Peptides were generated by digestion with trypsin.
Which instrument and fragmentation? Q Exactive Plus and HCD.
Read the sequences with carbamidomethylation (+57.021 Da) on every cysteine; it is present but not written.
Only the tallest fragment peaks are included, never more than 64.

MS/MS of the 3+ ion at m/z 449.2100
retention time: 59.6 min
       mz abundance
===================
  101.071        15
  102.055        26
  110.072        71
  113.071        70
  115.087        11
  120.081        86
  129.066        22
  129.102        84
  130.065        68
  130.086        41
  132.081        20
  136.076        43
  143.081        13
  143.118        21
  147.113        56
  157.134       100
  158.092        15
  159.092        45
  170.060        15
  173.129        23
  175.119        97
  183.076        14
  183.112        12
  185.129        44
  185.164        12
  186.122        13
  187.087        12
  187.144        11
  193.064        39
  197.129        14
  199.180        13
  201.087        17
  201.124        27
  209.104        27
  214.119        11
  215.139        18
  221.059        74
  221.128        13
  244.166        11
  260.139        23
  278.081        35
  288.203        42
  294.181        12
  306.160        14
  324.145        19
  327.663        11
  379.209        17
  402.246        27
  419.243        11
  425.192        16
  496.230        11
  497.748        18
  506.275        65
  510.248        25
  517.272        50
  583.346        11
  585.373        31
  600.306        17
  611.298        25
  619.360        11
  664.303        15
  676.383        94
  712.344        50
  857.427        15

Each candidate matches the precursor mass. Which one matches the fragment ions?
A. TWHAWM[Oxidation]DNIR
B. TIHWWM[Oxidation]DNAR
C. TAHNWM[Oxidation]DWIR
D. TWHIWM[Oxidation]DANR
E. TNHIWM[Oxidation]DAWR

Answer A: TWHAWM[Oxidation]DNIR. A count of matched b and y ions gives 7 for A, 2 for B, 2 for C, 2 for D and 1 for E.

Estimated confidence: 99%
Fragment annotation:
  110.07 immonium H
  158.09 y1-17
  159.09 immonium W
  175.12 y1
  260.14 a2
  288.20 y2
  324.15 y5-17^2
  402.25 y3
  425.19 b3
  496.23 b4
  517.27 y4
  600.31 y5-64
  664.30 y5
  857.43 y7-64